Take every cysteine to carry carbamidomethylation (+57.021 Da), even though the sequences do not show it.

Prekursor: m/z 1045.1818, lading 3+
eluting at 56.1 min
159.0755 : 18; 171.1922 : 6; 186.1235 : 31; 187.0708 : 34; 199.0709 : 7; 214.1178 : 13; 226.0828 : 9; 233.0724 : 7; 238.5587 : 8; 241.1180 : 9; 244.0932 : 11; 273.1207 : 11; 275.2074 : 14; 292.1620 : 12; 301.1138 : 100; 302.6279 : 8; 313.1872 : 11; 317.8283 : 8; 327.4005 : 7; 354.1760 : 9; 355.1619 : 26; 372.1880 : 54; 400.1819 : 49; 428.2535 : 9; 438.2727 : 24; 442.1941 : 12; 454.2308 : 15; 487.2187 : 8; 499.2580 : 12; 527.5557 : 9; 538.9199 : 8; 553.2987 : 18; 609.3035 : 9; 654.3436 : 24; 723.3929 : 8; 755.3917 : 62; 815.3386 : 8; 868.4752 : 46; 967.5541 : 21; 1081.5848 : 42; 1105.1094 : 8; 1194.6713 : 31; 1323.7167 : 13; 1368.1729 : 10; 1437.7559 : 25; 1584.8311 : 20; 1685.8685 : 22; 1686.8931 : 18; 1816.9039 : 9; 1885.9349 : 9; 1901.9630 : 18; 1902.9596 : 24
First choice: GENVVSSLGNFQSETFNELNVITTDYKK
Match probability: 99%
Modified residues: none | Error: -0.5 ppm | Bonds covered: 17 of 27 | Source protein: Ribosome biogenesis protein NSA1 (NSA1, P53136) | Position in protein: 313-340 | Species: Saccharomyces cerevisiae | Measured neutral mass: 3132.524 Da
Fragment ions:
275.2074  y2
438.2727  y3
553.2987  y4
654.3436  y5
755.3917  y6
868.4752  y7
967.5541  y8
1081.5848  y9
1194.6713  y10
1323.7167  y11
1437.7559  y12
1584.8311  y13
1685.8685  y14
1901.9630  y16
187.0708  b2
301.1138  b3
400.1819  b4
159.0755  a2
273.1207  a3
372.1880  a4
186.1235  int. NV-CO
214.1178  int. NV
226.0828  int. EN-H2O
244.0932  int. EN
313.1872  int. NVV
1902.9596  y16 isotope

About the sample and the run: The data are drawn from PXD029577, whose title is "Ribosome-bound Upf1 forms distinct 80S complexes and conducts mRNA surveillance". Sample origin: Saccharomyces cerevisiae. Sample details: method: Orbitrap Fusion Lumos, C-terminal FLAG tag dataset. The digest was prepared with trypsin.